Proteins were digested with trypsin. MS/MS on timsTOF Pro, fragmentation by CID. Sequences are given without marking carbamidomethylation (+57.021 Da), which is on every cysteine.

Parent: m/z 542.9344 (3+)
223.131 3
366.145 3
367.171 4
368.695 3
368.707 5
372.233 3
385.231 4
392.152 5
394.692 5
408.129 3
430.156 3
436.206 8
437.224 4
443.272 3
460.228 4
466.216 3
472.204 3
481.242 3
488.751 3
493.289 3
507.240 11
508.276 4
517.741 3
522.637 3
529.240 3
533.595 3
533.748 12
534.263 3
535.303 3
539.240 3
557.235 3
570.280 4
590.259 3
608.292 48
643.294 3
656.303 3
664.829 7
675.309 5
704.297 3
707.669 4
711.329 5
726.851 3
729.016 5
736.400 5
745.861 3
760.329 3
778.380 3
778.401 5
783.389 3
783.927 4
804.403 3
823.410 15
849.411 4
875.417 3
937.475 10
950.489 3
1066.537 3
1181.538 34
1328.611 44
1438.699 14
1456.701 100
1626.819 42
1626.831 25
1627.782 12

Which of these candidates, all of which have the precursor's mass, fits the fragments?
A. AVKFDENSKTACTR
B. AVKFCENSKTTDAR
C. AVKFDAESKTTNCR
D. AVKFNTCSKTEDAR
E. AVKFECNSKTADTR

Candidate A: AVKFDENSKTACTR. Matched b and y ions: 12 for A, 6 for B, 7 for C, 5 for D and 6 for E.

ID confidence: 0.99
Peak annotations:
y12 1456.70
y5 608.29
y11 1328.61
precursor 1626.82
y10 1181.54
y7 823.41
y12-H2O 1438.70
y9^2+ 533.75
y4 507.24
y8 937.48
y3 436.21
y6 736.40
FDE internal 392.15
y8-H2O^2+ 460.23
y11-NH3^2+ 656.30
b13^2+ 726.85
y6^2+ 368.70
b7 804.40
y13^2+ 778.38